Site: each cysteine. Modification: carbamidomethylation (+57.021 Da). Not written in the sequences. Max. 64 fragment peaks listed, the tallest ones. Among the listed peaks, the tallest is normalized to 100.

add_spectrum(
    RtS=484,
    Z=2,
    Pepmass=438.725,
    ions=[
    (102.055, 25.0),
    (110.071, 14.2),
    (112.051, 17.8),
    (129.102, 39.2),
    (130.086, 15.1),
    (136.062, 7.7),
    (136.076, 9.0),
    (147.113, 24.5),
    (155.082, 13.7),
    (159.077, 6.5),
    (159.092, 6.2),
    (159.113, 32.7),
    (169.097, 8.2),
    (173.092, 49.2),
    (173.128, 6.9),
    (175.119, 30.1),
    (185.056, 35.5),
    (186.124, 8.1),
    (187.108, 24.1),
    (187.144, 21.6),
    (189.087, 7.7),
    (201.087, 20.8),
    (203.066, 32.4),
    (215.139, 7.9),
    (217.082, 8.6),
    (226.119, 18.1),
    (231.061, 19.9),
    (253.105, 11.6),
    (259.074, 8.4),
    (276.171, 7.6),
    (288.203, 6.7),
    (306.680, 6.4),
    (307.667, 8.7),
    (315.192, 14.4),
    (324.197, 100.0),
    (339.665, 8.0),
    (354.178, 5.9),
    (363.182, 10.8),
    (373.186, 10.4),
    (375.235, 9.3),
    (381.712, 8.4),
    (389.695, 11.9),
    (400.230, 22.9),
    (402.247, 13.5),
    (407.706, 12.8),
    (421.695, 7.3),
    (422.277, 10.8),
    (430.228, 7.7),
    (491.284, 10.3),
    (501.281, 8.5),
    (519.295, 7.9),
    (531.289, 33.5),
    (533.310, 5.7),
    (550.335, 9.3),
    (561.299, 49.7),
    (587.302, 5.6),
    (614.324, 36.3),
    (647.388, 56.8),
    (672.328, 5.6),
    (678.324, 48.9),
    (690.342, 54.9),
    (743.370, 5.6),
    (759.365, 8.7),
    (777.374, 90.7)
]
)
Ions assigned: 175.119 = y1 +R, 375.235 = y3 +TV, 561.299 = y5 +GQ[Deamidated], 690.342 = y6 +E, 777.374 = y7 +S, 187.108 = b2 +VS, 672.328 = y6-H2O, 759.365 = y7-H2O, 169.097 = b2-H2O, 159.113 = a2, 102.055 = imm. E
Putative peptide: VSEGQ[Deamidated]TVR (probable, 95%)
Mods: deamidation on Q5; Molecular formula: C35H61N11O15; Explained intensity: 27%; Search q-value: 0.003; Precursor neutral mass: 875.435 Da; Stretches of unproven order: G4-Q5, T6-V7

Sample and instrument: Enzymatic digestion was performed using trypsin. Instrument = Orbitrap Exploris 480; fragmentation = HCD.